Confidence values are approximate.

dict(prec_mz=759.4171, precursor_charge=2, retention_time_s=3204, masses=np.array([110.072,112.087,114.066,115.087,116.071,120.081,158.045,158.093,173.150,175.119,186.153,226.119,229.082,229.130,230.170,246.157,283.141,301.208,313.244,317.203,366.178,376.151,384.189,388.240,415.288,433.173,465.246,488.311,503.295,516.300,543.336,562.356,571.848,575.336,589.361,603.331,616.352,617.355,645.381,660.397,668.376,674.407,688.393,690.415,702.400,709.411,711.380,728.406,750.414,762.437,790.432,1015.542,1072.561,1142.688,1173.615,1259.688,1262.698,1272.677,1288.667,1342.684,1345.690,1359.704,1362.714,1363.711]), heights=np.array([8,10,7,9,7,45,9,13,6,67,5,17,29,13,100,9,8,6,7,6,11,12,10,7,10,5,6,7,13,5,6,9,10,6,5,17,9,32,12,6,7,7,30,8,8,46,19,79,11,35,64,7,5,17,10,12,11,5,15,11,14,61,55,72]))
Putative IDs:
1) (+229.16)-GFLENTPQGVAR - 85%
2) (+229.16)-GFLENPTQGVAR - 5%
Formula: C64[13C]4H109N18[15N]O20
Calculated monoisotopic mass: 1516.8201 Da
Precursor mass error: -0.3 ppm
Backbone bonds with an ion: 4 of 11
From protein: RE02556p (Iqsec, Q5U159)
Location: 792-803
Observed mass: 1516.820 Da
Residues whose order the peaks leave open: G1-N5, T6-G9
Explained peaks under the best match: R-NH3 immonium (112.087); F immonium (120.081); y1-NH3 (158.093); y1 (175.119); y2-NH3 (229.130); intact tag (230.170); y2 (246.157); internal-PQG (283.141); internal-TPQG (384.189); y7-NH3 (711.380); y7 (728.406); p-H2O^2 (750.414); a5 (762.437); b5 (790.432); b9 (1173.615); b10 (1272.677)

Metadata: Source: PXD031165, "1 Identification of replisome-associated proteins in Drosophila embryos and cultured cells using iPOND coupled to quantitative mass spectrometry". Organism: Drosophila melanogaster. The sample: extract: iPOND streptavidin pull-down of EdU-labelled nascent chromatin; multiplexed conditions: EdU pulse and thymidine chase replicates. enzyme=trypsin. Fragment ions were generated by HCD.